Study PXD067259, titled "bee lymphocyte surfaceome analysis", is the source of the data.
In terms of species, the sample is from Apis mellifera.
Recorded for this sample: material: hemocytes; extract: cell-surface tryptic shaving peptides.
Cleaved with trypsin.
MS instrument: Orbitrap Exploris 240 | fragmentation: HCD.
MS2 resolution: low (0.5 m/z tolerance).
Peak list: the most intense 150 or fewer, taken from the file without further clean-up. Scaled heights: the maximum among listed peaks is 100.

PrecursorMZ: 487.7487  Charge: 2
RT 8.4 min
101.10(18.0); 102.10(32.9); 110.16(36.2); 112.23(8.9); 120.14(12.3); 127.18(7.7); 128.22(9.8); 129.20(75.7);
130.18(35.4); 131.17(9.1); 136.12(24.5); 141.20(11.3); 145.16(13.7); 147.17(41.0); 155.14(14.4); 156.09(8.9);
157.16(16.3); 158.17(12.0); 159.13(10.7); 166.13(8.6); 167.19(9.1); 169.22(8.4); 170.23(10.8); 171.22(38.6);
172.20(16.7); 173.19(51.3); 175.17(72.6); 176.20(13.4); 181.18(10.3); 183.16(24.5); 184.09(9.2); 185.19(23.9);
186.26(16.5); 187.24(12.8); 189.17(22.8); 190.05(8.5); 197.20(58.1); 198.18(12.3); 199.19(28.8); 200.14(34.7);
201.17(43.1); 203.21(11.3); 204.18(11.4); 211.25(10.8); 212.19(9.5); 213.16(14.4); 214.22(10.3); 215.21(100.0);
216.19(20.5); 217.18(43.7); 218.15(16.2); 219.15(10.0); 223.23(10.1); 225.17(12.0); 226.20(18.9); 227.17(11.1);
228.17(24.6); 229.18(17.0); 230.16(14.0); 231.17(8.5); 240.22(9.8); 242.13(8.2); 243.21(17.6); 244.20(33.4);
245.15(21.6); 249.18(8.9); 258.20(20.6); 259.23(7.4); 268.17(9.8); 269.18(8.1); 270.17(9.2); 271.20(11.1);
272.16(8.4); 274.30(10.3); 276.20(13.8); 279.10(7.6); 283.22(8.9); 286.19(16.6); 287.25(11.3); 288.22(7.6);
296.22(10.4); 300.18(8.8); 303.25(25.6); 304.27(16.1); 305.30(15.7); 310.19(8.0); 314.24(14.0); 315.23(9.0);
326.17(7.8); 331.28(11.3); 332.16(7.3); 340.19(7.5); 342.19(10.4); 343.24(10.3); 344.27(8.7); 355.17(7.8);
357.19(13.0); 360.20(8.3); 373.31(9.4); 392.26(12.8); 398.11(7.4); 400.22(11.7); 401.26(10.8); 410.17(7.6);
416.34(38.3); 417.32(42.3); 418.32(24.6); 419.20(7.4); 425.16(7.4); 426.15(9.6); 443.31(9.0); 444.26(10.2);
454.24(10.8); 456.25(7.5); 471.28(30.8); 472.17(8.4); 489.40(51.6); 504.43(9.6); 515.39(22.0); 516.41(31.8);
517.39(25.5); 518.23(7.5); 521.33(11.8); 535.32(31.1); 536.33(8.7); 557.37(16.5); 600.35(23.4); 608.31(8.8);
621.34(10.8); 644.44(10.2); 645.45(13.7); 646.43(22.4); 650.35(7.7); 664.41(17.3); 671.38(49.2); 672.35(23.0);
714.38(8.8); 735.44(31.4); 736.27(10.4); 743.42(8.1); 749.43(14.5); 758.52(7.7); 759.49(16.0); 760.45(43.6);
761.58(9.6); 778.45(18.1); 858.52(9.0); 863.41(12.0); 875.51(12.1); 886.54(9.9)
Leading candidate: TDNEVIQR
Reliability: strong
Elemental formula: C39H67N13O16
Monoisotopic mass: 973.4829 Da
Precursor mass error: -0.0 ppm
Bonds covered: 5 of 7
Protein's organism: Apis mellifera
Measured neutral mass: 973.483 Da
Stretches of unproven order: T1-D2, I6-Q7
Labelled peaks:
* 175.17 = y_1 +R
* 416.34 = y_3 +IQ
* 515.39 = y_4 +V
* 644.44 = y_5 +E
* 758.52 = y_6 +N
* 217.18 = b_2 +TD
* 331.28 = b_3 +N
* 199.19 = b_2-H2O
* 189.17 = a_2
* 303.25 = y_2 or a_3